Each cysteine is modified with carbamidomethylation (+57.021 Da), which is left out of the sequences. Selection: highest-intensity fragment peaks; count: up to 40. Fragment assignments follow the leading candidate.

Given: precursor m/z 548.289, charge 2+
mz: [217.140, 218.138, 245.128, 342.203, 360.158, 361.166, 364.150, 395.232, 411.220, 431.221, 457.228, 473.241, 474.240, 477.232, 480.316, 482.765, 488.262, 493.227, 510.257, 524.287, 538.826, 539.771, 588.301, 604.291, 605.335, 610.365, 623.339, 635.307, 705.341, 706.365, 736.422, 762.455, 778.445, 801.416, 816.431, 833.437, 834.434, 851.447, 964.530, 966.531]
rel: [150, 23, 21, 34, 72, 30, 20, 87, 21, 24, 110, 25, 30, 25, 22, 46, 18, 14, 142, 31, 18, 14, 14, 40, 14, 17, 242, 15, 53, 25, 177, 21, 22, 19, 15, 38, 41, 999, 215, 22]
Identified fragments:
- 395.23: y3
- 510.26: y4
- 623.34: y5
- 736.42: y6
- 851.45: y7
- 964.53: y8
- 482.77: y8^2
- 245.13: b2
- 360.16: b3
- 473.24: b4
- 493.23: y4-17
- 833.44: y7-18
- 539.77: parent-17^2
- 342.20: internal LDL
- 364.15: internal DFT
- 457.23: internal DLLD
- 477.23: internal LDFT
Top candidate: MLDLLDFTK
Confidence in the match: moderate
Next best: MIDLLDFTK - very low

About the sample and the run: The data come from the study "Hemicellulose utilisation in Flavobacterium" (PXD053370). This sample is of Flavobacterium sp. F52 origin. Conditions of this sample: material: whole cells; medium: minimal A medium with glucose. Digestion protease: trypsin. Instrument used: Orbitrap Fusion.